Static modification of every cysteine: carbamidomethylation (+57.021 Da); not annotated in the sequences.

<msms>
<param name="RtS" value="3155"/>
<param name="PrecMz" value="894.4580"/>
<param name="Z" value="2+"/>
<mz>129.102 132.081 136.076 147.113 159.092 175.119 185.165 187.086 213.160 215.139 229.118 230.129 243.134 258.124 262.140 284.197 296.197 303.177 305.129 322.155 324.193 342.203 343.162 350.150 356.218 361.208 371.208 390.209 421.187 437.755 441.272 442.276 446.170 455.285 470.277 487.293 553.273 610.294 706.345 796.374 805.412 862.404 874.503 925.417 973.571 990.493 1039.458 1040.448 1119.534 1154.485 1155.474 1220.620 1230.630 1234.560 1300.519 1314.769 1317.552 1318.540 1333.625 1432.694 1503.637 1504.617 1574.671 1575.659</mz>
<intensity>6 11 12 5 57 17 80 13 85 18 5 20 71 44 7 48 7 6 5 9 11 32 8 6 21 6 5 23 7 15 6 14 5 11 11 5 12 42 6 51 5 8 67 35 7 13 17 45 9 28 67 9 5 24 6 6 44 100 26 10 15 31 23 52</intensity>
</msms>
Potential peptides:
- IEIVVDEGQVDMVVDK (99%)
Molecular formula: C77H130N18O28S
Intensity explained: 16%
From protein: Nitrogen regulatory protein P-II (glnB, Q55247)
Taxon: Synechocystis sp.
Stretches of unproven order: I1-E2, G8-Q9, D11-V13
Interpreted peaks: 147.113: y1, 262.140: y2, 361.208: y3, 706.345: y6, 805.412: y7, 990.493: y9, 1119.534: y10, 1234.560: y11, 1333.625: y12, 1432.694: y13, 243.134: b2, 356.218: b3, 455.285: b4, 129.102: y1-H2O, 215.139: a2

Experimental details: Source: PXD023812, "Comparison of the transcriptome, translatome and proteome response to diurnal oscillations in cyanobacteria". The analysed material came from Synechocystis sp. PCC 6803 substr. GT-I. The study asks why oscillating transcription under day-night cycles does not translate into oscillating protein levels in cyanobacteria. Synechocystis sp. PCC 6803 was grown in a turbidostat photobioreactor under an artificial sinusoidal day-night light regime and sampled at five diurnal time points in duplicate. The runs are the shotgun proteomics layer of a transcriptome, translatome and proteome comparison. Recorded for this sample: strain: PCC 6803 substrain GT-I; material: cells; medium: BG-11; setting: turbidostat photobioreactor, artificial day-night light regime, 7% CO2. The protease used was trypsin. Instrument: Q Exactive HF (fragmentation by HCD).